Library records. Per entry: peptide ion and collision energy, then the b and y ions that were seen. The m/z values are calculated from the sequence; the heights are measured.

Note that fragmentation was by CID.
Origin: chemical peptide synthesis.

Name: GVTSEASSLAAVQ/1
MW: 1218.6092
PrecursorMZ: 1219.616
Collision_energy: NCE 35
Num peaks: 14
501.303 20 y(5)
545.257 20 b(6)
588.335 30 y(6)
632.289 20 b(7)
675.367 50 y(7)
719.321 10 b(8)
746.404 40 y(8)
832.405 140 b(9)
875.447 30 y(9)
903.442 170 b(10)
962.479 20 y(10)
974.479 450 b(11)
1063.527 30 y(11)
1073.547 999 b(12)

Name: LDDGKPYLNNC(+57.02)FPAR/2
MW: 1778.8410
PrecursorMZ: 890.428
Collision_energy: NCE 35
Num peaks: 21
343.209 40 y(3)
344.145 20 b(3)
401.167 30 b(4)
490.277 30 y(4)
529.262 110 b(5)
626.314 120 b(6)
650.308 30 y(5)
690.348 50 y(11)^2
718.859 330 y(12)^2
764.351 70 y(6)
767.853 30 b(13)^2
776.372 390 y(13)^2
789.378 40 b(7)
833.886 40 y(14)^2
878.394 110 y(7)
902.462 20 b(8)
991.478 80 y(8)
1016.505 20 b(9)
1154.541 30 y(9)
1251.594 999 y(10)
1437.647 30 b(12)

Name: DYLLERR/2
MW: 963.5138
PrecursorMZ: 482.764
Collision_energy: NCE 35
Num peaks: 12
175.119 50 y(1)
279.098 60 b(2)
287.177 10 y(4)^2
331.220 160 y(2)
343.719 20 y(5)^2
392.182 70 b(3)
425.251 999 y(6)^2
460.263 20 y(3)
505.266 30 b(4)
573.347 20 y(4)
634.308 40 b(5)
790.409 50 b(6)

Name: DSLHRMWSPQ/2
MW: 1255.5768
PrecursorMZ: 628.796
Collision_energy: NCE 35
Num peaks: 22
203.066 10 b(2)
244.129 719 y(2)
331.161 470 y(3)
370.679 20 b(6)^2
402.695 120 y(6)^2
453.209 110 b(4)
463.719 30 b(7)^2
471.224 250 y(7)^2
507.235 130 b(8)^2
517.241 50 y(4)
527.766 270 y(8)^2
555.761 330 b(9)^2
571.282 400 y(9)^2
609.310 150 b(5)
648.281 30 y(5)
740.351 200 b(6)
804.382 330 y(6)
926.430 999 b(7)
941.441 160 y(7)
1013.462 629 b(8)
1054.525 30 y(8)
1110.515 120 b(9)

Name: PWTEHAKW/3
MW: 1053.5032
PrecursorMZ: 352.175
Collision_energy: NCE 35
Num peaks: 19
202.618 38 y(3)^2
205.097 177 y(1)
271.148 291 y(4)^2
284.139 266 b(2)
326.148 455 b(5)^2
333.192 89 y(2)
335.669 38 y(5)^2
361.666 25 b(6)^2
385.187 63 b(3)
386.193 607 y(6)^2
404.229 379 y(3)
425.714 367 b(7)^2
479.233 999 y(7)^2
514.230 164 b(4)
541.288 101 y(4)
651.289 25 b(5)
670.331 51 y(5)
722.326 38 b(6)
771.378 38 y(6)

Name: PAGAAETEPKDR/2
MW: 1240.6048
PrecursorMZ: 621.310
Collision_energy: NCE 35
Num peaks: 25
175.119 60 y(1)
226.119 160 b(3)
290.146 90 y(2)
297.156 220 b(4)
368.193 210 b(5)
418.241 20 y(3)
437.717 40 y(7)^2
476.740 10 b(10)^2
497.235 280 b(6)
508.754 60 y(9)^2
515.294 999 y(4)
537.265 789 y(10)^2
572.783 320 y(11)^2
598.283 120 b(7)
644.336 270 y(5)
727.326 380 b(8)
745.384 579 y(6)
824.378 10 b(9)
874.427 519 y(7)
945.464 619 y(8)
952.473 50 b(10)
1016.501 60 y(9)
1067.500 559 b(11)
1073.522 250 y(10)
1144.559 60 y(11)

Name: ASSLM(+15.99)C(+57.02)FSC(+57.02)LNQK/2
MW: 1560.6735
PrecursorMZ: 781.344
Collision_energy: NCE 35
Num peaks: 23
275.171 50 y(2)
359.193 20 b(4)
389.214 280 y(3)
502.298 140 y(4)
506.228 80 b(5)
602.251 280 y(9)^2
658.793 260 y(10)^2
662.329 310 y(5)
666.259 60 b(6)
702.309 390 y(11)^2
745.825 60 y(12)^2
749.361 999 y(6)
813.327 110 b(7)
896.429 340 y(7)
900.359 70 b(8)
1056.460 659 y(8)
1060.390 60 b(9)
1173.474 210 b(10)
1203.495 430 y(9)
1287.517 120 b(11)
1316.580 30 y(10)
1403.612 10 y(11)
1415.575 120 b(12)

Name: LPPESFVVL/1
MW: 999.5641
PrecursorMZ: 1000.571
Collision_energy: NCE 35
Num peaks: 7
437.239 20 b(4)
524.271 20 b(5)
671.340 100 b(6)
770.408 539 b(7)
790.435 70 y(7)
869.477 999 b(8)
887.487 80 y(8)

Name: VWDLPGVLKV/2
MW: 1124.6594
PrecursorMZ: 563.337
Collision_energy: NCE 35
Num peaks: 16
246.181 120 y(2)
286.155 380 b(2)
359.265 90 y(3)
401.182 290 b(3)
504.797 260 b(9)^2
513.803 120 y(9)^2
514.266 310 b(4)
515.355 70 y(5)
611.319 20 b(5)
612.408 490 y(6)
725.492 140 y(7)
767.409 80 b(7)
840.519 999 y(8)
880.493 240 b(8)
1008.588 40 b(9)
1026.598 50 y(9)

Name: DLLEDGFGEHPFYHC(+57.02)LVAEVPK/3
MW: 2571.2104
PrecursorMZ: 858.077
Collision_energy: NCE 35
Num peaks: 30
342.202 40 b(3)
343.234 30 y(3)
471.245 20 b(4)
472.277 10 y(4)
526.781 20 y(9)^2
543.314 30 y(5)
586.272 20 b(5)
608.313 20 y(10)^2
642.382 30 y(6)
643.293 30 b(6)
681.847 10 y(11)^2
730.374 240 y(12)^2
755.466 30 y(7)
790.362 100 b(7)
798.903 160 y(13)^2
829.368 60 b(14)^2
891.935 360 y(15)^2
909.383 40 b(15)^2
915.497 60 y(8)
965.469 180 y(16)^2
976.426 30 b(9)
993.980 549 y(17)^2
1015.459 70 b(17)^2
1051.494 789 y(18)^2
1052.556 230 y(9)
1113.485 80 b(10)
1116.015 999 y(19)^2
1165.033 190 b(20)^2
1172.557 380 y(20)^2
1459.740 40 y(12)

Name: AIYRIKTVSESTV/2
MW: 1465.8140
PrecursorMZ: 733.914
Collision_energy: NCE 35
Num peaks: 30
219.134 24 y(2)
306.166 49 y(3)
348.192 12 b(3)
373.240 49 b(6)^2
423.763 49 b(7)^2
435.209 61 y(4)
473.298 61 b(8)^2
482.271 37 y(9)^2
504.293 378 b(4)
516.814 146 b(9)^2
522.241 195 y(5)
560.322 73 y(10)^2
581.335 414 b(10)^2
617.377 889 b(5)
621.309 110 y(6)
624.851 244 b(11)^2
641.854 122 y(11)^2
675.375 889 b(12)^2
698.396 268 y(12)^2
722.357 97 y(7)
745.472 816 b(6)
846.520 158 b(7)
850.452 85 y(8)
945.588 999 b(8)
963.536 73 y(9)
1032.620 171 b(9)
1119.637 37 y(10)
1161.663 244 b(10)
1248.695 49 b(11)
1282.700 24 y(11)

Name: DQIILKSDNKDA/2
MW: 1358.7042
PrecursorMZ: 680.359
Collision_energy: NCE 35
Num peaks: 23
244.093 390 b(2)
333.177 30 y(3)
357.177 420 b(3)
447.220 170 y(4)
470.261 250 b(4)
502.275 20 y(9)^2
514.275 30 b(9)^2
558.817 170 y(10)^2
562.247 30 y(5)
578.322 90 b(10)^2
583.345 120 b(5)
622.846 360 y(11)^2
635.836 999 b(11)^2
649.279 310 y(6)
711.440 10 b(6)
777.374 310 y(7)
798.472 50 b(7)
890.458 460 y(8)
913.499 370 b(8)
1003.542 410 y(9)
1027.542 110 b(9)
1116.626 110 y(10)
1155.637 40 b(10)